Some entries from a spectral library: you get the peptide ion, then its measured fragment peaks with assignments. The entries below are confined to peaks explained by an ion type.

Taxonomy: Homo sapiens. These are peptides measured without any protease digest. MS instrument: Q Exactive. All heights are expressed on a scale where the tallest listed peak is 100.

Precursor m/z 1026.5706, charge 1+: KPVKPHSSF
[325.22,3] "b3"
[453.32,12] "b4"
[556.25,5] "y5-H2O"
[574.26,39] "y5"
[687.42,6] "b6"
[702.36,13] "y6"
[774.46,7] "b7"
[801.43,4] "y7"
[861.49,6] "b8"
[898.47,6] "y8"
[1008.55,100] "p-H2O"
Chance of being right: 99%

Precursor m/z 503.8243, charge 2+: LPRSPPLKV
[229.15,3] "y2-NH3"
[246.18,14] "y2"
[436.29,1] "b8-H2O²⁺"
[495.32,2] "p-NH3²⁺"
[523.33,7] "a5"
[551.33,12] "b5"
[620.39,7] "a6"
[648.38,15] "b6"
[733.47,45] "a7"
[744.44,1] "b7-NH3"
[761.47,100] "b7"
[778.49,3] "y7-H2O"
[796.51,1] "y7"
[875.54,1] "y8-H2O"
[889.57,10] "b8"
[893.56,10] "y8"
[1006.64,68] "p"
Chance of being right: 99%

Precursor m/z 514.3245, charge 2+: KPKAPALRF
[169.10,1] "int. AP"
[209.13,2] "b2-NH3"
[226.15,14] "b2"
[297.19,5] "b6²⁺"
[336.24,2] "b3-H2O"
[354.25,1] "b3"
[407.28,2] "b4-H2O"
[425.29,3] "b4"
[603.36,31] "y5"
[674.40,27] "y6"
[802.49,32] "y7"
[862.56,3] "b8"
[882.53,2] "y8-NH3"
[899.55,74] "y8"
[1027.64,100] "p"
Chance of being right: 99%

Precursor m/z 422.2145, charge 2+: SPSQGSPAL
[132.10,78] "y1"
[141.10,6] "int. PA-CO"
[157.10,9] "a2"
[169.10,10] "int. PA"
[185.09,9] "b2"
[203.14,7] "y2"
[216.10,4] "int. SQ"
[256.13,3] "int. SPA"
[300.19,15] "y3"
[370.17,4] "int. PSQG"
[382.17,8] "b4-H2O"
[400.18,11] "b4"
[439.19,7] "b5-H2O"
[457.20,19] "b5"
[516.24,4] "a6"
[526.23,99] "b6-H2O"
[544.24,100] "b6"
[613.29,9] "a7"
[641.29,3] "b7"
[684.33,7] "a8"
[694.31,22] "b8-H2O"
[712.32,30] "b8"
Chance of being right: 98%